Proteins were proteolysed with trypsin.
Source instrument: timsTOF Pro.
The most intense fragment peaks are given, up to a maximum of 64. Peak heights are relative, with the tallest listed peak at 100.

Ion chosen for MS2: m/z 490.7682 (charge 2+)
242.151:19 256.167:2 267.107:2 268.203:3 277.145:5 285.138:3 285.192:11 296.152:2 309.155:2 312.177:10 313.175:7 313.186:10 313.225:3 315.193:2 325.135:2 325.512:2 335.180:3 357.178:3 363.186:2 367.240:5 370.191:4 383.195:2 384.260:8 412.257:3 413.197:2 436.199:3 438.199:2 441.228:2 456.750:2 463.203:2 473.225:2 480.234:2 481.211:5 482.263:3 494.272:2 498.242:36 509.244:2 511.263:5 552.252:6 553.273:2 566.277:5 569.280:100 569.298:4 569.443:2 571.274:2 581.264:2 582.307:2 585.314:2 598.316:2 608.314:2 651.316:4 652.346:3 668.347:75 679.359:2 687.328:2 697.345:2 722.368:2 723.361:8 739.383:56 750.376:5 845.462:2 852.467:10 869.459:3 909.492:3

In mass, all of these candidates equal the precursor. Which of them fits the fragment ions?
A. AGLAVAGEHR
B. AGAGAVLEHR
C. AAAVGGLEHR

The answer is A. b and y ions with a match: 13 for A, 4 for B and 5 for C.

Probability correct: 99%
Assigned peaks:
ion	m/z
b3	242.151
internal EH	267.107
y5²⁺	285.138
a4	285.192
y2	312.177
b4	313.186
internal VAGE	357.178
y7²⁺	370.191
a5	384.260
b5	412.257
y3	441.228
y4-H2O	480.234
y4-NH3	481.211
precursor-NH3²⁺	482.263
y4	498.242
y5-NH3	552.252
y5	569.280
y6-NH3	651.316
y6	668.347
y7-NH3	722.368
y7	739.383
y8	852.467
y9	909.492